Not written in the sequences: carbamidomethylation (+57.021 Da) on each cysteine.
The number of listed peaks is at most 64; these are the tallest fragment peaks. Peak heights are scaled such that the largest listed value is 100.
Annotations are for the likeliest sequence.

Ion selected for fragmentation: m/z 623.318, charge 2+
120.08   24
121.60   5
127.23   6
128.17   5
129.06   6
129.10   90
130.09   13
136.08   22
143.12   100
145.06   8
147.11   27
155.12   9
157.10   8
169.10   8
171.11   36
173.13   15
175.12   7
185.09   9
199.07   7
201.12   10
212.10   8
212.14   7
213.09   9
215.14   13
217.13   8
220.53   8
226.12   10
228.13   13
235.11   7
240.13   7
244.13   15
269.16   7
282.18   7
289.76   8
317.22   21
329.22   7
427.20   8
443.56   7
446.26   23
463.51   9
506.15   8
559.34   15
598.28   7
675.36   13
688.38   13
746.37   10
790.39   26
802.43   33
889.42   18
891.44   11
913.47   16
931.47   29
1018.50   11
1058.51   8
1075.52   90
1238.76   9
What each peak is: {"129.10": "y1-H2O", "130.09": "y1-NH3", "143.12": "a2", "145.06": "internal-GS", "147.11": "y1", "171.11": "b2", "228.13": "b3", "317.22": "y3", "446.26": "y4", "559.34": "y5", "802.43": "y7", "913.47": "y8-H2O", "931.47": "y8", "1018.50": "y9", "1058.51": "y10-NH3", "1075.52": "y10"}
Assignment: GLGSENEIEGLK (99%)
Modified residues: none
Calculated mass: 1244.6248 Da
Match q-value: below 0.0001
Protein match: PDZ/DHR/GLGF domain protein (Fjoh_2272, A5FHL4)
Species: Flavobacterium johnsoniae
Precursor neutral mass: 1244.621 Da
Order taken from the database: G1-L2, N6-E7, G10-L11

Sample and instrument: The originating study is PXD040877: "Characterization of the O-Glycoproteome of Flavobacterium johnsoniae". Sample source (organism): Flavobacterium johnsoniae UW101. Recorded for this sample: strain: UW101; extract: SDS-PAGE gel bands, trypsin digest. The protease used was trypsin. Acquisition instrument: Orbitrap Fusion Lumos.